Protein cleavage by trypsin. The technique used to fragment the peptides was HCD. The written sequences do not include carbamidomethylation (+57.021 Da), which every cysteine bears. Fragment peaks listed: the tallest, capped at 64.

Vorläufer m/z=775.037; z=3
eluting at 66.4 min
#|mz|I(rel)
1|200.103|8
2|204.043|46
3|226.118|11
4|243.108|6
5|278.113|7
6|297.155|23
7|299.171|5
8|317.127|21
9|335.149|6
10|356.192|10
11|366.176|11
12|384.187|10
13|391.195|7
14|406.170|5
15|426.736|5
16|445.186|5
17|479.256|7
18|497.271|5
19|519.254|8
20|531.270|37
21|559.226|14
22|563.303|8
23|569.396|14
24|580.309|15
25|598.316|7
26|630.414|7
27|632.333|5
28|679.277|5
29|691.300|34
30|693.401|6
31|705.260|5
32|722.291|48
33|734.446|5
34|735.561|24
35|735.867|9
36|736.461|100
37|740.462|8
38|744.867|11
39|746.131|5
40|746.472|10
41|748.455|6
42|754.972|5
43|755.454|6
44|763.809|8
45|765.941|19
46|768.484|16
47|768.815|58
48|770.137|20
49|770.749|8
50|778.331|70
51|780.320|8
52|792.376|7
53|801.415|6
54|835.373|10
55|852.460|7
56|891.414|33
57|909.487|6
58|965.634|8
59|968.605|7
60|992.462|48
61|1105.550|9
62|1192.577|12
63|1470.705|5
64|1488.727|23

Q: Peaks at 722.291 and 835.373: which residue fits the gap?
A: Measured gap 113.082 versus residue mass 113.084: a match to leucine or isoleucine (L/I).

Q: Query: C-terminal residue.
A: Arginine [R].

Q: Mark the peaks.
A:
ion	m/z
y6	778.33
y8	992.46
b5	722.29
b1	204.04
y4	531.27
y5	691.30
y7	891.41
int. PAQ	297.16
y13	1488.73
b2	317.13
b4	559.23
y10	1192.58
y13++	744.87
b6	835.37
int. LQN	356.19
int. PAQS	384.19
y13-H2O++	735.87
y9	1105.55
int. LQNY	519.25
int. AQ	200.10
int. NYI	391.20
int. PAQSLT	598.32
int. NY	278.11
y2	335.15
int. QN	243.11
y14++	801.42
int. PAQSL	497.27
b5-NH3	705.26
int. QNY	406.17
b3	445.19
y13-H2O	1470.71

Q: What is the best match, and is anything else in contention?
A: {"(+43.01)-CLQNYIPAQSLTLSCPVCR": "99%"}